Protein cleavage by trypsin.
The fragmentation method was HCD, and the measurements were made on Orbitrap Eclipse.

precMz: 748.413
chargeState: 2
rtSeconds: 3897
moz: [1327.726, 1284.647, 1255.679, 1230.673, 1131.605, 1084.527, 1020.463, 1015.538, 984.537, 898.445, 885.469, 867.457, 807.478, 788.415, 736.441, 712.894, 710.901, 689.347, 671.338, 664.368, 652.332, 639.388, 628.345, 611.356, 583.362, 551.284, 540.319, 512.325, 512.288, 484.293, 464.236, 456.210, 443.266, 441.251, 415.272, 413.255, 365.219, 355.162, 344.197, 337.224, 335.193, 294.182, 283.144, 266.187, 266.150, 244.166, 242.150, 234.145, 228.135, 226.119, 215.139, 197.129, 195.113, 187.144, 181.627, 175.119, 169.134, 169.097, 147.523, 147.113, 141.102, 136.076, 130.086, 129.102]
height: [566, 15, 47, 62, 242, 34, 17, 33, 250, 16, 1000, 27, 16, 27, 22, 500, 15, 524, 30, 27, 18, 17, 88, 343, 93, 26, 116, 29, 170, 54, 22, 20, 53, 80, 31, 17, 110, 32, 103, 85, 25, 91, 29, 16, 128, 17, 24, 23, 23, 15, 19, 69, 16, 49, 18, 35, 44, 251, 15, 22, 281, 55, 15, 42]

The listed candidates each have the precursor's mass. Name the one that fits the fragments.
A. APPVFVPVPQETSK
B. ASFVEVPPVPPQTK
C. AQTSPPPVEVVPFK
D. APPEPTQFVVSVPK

APPVFVPVPQETSK, listed as A. Ion types: b and y; matched: 19 for A, 2 for B, 3 for C and 8 for D.

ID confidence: confident
Peak annotations: 129.102 is y1-H2O, 130.086 is y1-NH3, 141.102 is a2, 147.113 is y1, 169.097 is b2, 169.134 is internal-PV-CO, 195.113 is internal-PP, 197.129 is internal-PV, 226.119 is internal-PQ, 234.145 is y2, 266.150 is b3, 294.182 is internal-PPV, 335.193 is y3, 337.224 is a4, 344.197 is internal-PVF, 355.162 is internal-PQE, 365.219 is b4, 441.251 is internal-PPVF, 443.266 is internal-PVFV, 456.210 is internal-PQET, 464.236 is y4, 484.293 is a5, 512.288 is b5, 540.319 is internal-PPVFV, 551.284 is internal-PVPQE, 583.362 is a6, 611.356 is b6, 639.388 is internal-PVFVPV, 652.332 is internal-PVPQET, 664.368 is y12(2+), 671.338 is y6-H2O, 689.347 is y6, 712.894 is y13(2+), 788.415 is y7, 807.478 is b8, 867.457 is y8-H2O, 885.469 is y8, 984.537 is y9, 1131.605 is y10, 1230.673 is y11, 1327.726 is y12